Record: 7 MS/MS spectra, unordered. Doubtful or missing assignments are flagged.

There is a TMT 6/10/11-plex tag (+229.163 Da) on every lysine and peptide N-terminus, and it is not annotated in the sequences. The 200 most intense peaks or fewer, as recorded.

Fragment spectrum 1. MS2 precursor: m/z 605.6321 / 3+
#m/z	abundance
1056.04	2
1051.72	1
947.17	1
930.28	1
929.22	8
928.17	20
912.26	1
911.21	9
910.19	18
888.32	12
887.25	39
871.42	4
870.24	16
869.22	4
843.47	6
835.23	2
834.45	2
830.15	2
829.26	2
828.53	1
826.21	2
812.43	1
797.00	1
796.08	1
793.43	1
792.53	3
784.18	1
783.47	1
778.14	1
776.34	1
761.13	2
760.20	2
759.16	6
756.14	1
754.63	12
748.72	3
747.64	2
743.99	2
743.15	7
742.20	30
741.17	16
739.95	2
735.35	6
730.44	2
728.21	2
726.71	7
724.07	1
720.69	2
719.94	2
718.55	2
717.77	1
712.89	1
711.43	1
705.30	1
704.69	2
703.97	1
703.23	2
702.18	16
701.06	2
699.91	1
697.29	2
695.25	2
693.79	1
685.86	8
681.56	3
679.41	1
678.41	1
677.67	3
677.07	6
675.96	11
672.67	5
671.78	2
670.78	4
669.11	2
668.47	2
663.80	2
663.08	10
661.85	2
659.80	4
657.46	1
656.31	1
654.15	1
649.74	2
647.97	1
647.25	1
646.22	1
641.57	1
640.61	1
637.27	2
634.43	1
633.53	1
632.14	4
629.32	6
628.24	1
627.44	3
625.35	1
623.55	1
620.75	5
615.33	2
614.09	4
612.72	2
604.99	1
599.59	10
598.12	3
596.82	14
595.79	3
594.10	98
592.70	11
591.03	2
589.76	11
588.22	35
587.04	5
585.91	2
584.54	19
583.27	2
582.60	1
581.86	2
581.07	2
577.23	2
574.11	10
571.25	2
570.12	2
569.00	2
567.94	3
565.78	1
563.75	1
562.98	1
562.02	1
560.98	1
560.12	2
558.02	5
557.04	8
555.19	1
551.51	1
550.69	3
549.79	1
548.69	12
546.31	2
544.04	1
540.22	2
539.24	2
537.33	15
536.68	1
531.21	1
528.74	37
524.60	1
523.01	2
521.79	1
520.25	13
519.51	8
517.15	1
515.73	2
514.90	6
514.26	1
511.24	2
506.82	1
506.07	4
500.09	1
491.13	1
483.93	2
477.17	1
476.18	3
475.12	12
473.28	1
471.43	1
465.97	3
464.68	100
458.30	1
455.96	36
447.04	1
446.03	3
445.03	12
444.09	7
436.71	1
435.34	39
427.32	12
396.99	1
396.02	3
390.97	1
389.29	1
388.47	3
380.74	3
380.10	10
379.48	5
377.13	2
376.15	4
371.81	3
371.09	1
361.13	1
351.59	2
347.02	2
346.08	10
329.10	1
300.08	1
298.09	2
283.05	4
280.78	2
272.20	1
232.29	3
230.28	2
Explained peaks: no ion series assigned
Peptide: no confident match

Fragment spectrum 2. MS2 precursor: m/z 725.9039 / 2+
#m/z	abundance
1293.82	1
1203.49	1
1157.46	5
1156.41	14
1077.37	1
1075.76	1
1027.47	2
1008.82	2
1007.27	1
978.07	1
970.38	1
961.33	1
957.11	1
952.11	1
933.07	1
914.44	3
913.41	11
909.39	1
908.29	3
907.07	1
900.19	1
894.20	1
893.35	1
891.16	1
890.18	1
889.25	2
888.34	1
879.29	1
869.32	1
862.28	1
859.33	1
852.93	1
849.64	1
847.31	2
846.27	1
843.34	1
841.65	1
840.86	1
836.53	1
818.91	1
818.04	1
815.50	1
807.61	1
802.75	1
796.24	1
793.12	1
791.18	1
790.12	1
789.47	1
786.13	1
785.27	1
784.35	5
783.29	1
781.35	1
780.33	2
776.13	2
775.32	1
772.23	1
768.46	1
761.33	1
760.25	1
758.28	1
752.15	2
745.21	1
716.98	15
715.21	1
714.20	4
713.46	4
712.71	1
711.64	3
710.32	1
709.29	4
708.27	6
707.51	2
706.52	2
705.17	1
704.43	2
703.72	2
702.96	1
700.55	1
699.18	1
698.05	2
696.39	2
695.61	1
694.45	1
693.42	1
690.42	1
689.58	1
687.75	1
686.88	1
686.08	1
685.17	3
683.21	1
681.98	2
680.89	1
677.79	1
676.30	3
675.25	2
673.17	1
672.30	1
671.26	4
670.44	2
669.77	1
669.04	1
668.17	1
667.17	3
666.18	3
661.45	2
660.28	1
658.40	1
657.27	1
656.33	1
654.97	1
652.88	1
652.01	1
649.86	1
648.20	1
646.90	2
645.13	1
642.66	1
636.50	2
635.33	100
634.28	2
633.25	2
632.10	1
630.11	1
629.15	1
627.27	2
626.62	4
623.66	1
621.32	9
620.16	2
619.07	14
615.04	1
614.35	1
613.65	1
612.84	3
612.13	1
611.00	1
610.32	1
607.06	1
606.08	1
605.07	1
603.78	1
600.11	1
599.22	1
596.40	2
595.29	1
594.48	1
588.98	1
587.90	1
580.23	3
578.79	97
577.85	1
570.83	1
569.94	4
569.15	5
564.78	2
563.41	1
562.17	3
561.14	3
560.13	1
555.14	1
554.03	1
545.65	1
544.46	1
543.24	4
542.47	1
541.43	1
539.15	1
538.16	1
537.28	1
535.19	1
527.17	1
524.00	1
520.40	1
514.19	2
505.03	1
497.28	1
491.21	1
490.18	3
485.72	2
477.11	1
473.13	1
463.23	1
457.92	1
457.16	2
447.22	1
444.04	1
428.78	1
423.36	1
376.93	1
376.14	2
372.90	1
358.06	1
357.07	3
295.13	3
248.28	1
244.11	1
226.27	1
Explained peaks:
ion	m/z
y2	295.13
y6	780.33
y7	908.29
b3	543.24
b4	671.26
b5	784.35
b6	913.41
b8	1156.41
prec-H2O++	716.98
b4 isotope	672.30
y6 isotope	781.35
b5 isotope	785.27
y7 isotope	909.39
b6 isotope	914.44
b8 isotope	1157.46
Peptide: TIVQLENEIY
Est. probability: 85%
Runners-up: anything else (confidence 15%)
Cleavage: one end was not made by the enzyme

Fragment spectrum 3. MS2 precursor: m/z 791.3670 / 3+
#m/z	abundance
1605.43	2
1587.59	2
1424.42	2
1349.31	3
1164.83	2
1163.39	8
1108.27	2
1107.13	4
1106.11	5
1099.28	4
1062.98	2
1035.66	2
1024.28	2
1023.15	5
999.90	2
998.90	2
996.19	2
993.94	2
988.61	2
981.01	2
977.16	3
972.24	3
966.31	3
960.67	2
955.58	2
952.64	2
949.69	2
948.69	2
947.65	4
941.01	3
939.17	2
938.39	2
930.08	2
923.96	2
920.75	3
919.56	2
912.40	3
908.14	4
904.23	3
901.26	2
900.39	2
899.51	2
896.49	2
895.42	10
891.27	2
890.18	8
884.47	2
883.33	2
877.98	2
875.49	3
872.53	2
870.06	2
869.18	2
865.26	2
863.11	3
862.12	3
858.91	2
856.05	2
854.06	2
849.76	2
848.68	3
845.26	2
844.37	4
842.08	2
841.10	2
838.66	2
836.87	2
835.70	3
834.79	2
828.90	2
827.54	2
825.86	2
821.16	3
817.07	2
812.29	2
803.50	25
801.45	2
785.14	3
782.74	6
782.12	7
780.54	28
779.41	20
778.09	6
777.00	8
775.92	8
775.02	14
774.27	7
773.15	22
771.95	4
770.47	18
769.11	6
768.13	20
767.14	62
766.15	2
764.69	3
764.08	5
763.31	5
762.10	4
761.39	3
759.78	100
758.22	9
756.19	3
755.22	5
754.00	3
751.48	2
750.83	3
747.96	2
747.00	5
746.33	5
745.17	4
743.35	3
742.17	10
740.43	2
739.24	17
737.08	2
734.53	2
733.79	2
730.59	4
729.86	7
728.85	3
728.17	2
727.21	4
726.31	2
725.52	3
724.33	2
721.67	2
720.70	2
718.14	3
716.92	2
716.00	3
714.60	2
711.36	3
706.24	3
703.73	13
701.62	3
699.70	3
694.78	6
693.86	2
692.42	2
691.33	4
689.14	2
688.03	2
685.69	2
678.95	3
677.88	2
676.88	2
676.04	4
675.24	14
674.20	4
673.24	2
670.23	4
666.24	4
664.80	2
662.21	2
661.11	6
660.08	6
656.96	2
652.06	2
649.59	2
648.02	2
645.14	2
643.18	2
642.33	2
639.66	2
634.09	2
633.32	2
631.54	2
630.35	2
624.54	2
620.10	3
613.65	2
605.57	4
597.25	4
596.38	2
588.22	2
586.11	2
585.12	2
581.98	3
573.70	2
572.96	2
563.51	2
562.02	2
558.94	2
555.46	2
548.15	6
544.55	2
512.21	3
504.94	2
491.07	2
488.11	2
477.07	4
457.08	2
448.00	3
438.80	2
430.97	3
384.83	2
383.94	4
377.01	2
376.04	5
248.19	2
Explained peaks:
ion	m/z
y7	670.23
y8	767.14
y9	895.42
y10	966.31
y15++	742.17
b4	674.20
b6	890.18
b9	1163.39
b10++	675.24
b11++	703.73
b12++	739.24
b13++	803.50
y8 isotope	768.13
b6 isotope	891.27
y9 isotope	896.49
Peptide: SGNWESSEGWGAQPE(-18.01)GAGAQR
Est. probability: 80%
Runners-up: anything else (confidence 20%)

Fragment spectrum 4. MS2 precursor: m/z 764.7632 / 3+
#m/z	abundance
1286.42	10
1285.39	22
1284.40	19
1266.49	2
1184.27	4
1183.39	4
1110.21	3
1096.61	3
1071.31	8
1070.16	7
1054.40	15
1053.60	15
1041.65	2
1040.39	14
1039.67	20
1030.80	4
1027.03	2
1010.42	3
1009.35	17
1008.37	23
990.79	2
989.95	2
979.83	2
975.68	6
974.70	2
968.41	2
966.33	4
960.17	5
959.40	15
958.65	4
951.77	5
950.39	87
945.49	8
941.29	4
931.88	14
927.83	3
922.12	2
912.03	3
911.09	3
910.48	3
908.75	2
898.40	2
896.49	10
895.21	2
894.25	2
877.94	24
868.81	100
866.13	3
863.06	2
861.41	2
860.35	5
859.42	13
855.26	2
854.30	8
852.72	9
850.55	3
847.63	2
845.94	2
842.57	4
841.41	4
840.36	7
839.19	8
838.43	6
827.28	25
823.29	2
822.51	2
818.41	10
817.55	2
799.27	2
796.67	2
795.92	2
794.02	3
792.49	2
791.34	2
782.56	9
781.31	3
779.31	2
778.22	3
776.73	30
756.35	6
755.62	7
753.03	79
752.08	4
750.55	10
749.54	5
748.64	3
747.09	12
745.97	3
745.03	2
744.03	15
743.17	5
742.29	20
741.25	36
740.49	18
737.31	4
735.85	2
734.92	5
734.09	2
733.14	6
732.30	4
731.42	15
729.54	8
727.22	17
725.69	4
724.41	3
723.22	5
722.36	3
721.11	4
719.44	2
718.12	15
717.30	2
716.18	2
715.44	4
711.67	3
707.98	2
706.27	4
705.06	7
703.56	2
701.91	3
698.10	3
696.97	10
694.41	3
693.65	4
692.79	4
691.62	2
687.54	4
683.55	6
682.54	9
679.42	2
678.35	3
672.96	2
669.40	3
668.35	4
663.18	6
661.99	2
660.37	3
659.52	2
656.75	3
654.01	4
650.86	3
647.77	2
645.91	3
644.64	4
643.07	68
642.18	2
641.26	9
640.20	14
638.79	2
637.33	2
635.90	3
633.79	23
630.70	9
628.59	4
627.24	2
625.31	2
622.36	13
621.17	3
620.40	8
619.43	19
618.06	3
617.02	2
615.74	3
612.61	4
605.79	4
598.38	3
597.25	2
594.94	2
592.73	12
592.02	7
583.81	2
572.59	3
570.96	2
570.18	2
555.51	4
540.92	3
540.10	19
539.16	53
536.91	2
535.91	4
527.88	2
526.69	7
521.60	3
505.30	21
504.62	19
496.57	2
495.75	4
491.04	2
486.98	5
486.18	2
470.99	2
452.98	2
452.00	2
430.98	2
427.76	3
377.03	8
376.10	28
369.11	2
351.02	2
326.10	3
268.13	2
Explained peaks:
ion	m/z
y1	376.10
y2	539.16
y3	640.20
y4	741.25
y7	1008.37
y7++	504.62
b4	668.35
b6	854.30
b7	941.29
b9	1183.39
b10	1284.40
b10++	643.07
b12++	727.22
b13++	776.73
b14++	827.28
b16++	959.40
b10-H2O++	633.79
b16-H2O++	950.39
y1 isotope	377.03
y2 isotope	540.10
y4 isotope	742.29
b6 isotope	855.26
y7 isotope	1009.35
b9 isotope	1184.27
Peptide: PEVIDASELTPAVTTYK
Est. probability: 99%

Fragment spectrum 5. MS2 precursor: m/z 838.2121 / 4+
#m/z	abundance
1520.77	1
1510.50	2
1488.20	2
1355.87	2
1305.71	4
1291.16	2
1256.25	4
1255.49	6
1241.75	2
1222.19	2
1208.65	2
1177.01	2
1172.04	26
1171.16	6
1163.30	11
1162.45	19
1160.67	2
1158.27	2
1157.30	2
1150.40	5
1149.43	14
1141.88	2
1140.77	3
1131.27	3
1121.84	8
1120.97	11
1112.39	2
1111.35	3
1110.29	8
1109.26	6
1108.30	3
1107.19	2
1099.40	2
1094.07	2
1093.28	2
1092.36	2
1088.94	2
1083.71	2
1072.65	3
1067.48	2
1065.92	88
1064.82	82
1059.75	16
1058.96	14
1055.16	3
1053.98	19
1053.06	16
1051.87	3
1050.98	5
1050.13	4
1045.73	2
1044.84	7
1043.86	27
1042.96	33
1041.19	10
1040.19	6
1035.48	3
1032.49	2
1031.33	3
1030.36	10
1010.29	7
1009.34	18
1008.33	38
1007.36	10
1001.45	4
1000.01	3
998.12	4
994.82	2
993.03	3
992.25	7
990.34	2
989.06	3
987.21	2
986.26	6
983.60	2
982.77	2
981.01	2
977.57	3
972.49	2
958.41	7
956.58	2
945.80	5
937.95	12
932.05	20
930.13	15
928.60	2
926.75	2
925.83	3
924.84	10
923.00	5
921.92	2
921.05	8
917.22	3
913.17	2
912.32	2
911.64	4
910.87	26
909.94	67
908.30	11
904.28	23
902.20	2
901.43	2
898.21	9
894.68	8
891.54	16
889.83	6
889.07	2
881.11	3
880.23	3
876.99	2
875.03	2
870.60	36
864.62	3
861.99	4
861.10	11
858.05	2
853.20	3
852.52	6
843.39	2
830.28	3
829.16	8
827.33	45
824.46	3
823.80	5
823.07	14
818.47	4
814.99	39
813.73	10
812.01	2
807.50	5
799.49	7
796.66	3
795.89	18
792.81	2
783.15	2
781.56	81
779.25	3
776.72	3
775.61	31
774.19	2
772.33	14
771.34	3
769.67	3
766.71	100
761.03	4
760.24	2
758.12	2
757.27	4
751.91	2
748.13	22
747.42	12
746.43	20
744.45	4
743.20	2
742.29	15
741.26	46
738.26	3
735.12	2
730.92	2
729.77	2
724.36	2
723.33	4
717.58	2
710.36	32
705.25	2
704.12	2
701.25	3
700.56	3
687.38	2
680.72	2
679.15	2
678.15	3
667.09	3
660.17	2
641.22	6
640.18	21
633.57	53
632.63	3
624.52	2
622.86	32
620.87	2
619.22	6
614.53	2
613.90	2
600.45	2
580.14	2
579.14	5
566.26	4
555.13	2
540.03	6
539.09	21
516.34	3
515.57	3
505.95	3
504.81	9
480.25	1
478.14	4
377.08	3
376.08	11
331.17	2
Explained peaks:
ion	m/z
y1	376.08
y2	539.09
y3	640.18
y4	741.26
y7	1008.33
y7++	504.81
y12++	766.71
y15++	930.13
y17++	1042.96
y20+++	891.54
y23+++	1007.36
b2	478.14
b3	579.14
b4	678.15
b5	779.25
b6	908.30
b7++	633.57
b9++	746.43
b10++	795.89
b12++	909.94
b15++	1064.82
b16++	1120.97
b17++	1172.04
y15-H2O++	921.05
b17-H2O++	1162.45
y18+++ or y13-H2O++	814.99
y1 isotope	377.08
y2 isotope	540.03
b3 isotope	580.14
y3 isotope	641.22
y4 isotope	742.29
y7 isotope	1009.34
Peptide: TFTVTEKPEVIDASELTPAVTTYK, carrying a sodium ion in place of a proton (+21.982 Da) at an undetermined site
Est. probability: 90%

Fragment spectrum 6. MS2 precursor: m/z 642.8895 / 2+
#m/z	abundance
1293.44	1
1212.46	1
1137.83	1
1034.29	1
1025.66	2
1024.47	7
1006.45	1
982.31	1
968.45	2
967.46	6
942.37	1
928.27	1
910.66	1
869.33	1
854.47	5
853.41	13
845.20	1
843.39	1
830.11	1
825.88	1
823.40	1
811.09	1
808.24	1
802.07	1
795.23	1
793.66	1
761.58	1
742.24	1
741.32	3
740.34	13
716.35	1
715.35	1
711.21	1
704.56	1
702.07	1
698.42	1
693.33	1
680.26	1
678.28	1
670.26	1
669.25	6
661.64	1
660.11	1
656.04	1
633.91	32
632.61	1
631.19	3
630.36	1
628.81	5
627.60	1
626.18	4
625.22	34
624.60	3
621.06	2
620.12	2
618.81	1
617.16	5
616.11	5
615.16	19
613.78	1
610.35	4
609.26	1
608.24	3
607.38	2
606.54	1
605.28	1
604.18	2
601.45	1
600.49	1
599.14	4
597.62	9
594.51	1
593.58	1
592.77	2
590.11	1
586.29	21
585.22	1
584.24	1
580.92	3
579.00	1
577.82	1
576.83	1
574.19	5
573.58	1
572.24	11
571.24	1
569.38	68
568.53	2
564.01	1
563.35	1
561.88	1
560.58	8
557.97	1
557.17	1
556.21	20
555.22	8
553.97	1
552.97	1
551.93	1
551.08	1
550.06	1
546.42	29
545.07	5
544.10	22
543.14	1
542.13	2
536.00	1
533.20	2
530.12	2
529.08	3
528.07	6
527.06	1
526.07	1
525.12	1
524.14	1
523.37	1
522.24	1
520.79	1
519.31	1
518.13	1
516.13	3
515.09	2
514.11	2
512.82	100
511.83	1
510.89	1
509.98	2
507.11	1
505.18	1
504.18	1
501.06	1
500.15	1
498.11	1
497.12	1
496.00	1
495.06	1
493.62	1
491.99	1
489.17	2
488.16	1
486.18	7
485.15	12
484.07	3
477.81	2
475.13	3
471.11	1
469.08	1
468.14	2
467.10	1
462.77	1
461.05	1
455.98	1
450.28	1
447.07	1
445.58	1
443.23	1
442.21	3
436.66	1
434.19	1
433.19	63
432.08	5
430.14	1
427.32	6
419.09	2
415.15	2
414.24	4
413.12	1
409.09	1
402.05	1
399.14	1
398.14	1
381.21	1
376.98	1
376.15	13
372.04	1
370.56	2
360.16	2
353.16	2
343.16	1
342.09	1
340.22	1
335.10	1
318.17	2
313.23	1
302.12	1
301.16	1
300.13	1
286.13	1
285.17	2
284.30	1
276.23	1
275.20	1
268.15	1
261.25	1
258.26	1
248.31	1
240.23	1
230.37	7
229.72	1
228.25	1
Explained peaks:
ion	m/z
y4	432.08
b2	442.21
b4	669.25
b5	740.34
b6	853.41
b7	967.46
b8	1024.47
y5-NH3	528.07
y6-NH3	599.14
a2	414.24
prec-H2O++	633.91
b2 isotope	443.23
b4 isotope	670.26
b5 isotope	741.32
b6 isotope	854.47
b7 isotope	968.45
b8 isotope	1025.66
Peptide: IVQVALNGLE
Est. probability: 85%
Runners-up: anything else (confidence 15%)
Cleavage: one end was not made by the enzyme

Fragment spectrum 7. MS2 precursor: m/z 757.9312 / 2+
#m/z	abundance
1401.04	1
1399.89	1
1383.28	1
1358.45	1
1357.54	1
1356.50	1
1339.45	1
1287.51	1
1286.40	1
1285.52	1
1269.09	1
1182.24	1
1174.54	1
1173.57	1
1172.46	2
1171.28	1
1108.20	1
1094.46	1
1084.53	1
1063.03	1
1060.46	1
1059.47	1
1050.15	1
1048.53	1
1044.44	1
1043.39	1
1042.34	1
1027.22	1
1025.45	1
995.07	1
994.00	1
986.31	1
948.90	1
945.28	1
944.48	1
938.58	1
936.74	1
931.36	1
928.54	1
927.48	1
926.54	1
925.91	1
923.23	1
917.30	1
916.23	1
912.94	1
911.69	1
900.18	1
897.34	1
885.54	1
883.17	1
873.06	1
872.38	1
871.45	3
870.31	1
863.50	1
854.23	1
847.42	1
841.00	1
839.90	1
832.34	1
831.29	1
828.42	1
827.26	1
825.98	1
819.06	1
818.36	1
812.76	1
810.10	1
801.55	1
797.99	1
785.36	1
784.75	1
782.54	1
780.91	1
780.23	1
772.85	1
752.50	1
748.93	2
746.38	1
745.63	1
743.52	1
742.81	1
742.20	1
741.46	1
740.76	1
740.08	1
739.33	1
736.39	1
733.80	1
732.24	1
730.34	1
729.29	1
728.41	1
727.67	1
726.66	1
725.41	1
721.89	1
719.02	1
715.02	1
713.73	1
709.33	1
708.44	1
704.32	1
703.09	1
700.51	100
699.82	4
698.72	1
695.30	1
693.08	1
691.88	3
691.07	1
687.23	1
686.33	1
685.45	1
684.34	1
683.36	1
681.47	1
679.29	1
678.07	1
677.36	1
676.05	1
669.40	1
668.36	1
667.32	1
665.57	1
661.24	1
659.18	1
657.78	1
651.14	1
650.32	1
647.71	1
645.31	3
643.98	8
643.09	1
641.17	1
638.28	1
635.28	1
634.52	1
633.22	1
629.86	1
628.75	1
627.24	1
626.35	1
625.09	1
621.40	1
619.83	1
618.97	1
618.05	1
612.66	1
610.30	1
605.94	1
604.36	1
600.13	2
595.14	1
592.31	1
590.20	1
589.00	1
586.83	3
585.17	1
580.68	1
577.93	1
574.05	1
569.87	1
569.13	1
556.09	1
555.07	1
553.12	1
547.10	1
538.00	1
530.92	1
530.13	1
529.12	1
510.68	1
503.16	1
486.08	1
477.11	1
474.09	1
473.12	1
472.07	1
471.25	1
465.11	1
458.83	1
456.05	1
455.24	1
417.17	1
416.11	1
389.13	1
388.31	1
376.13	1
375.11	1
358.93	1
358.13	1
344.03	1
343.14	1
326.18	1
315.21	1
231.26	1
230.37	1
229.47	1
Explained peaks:
ion	m/z
b3-H2O	600.13
Peptide: QIFNVNNLNLP
Est. probability: 90%
Cleavage: one end was not made by the enzyme

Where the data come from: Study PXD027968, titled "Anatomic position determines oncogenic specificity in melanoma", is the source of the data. The sample under study is from Homo sapiens. Cell lysis, anti-V5 immunoprecipitation on Protein G beads, on-bead trypsin/LysC digestion, TMT11-plex labelling, high-pH reversed-phase fractionation into 4 fractions; EASY-nLC 1200 with Orbitrap Fusion Lumos, MS3 SPS. enzyme=trypsin. How were the spectra acquired? On Orbitrap Fusion Lumos, using CID. Fragments were measured at unit resolution, so match them within 0.5 m/z.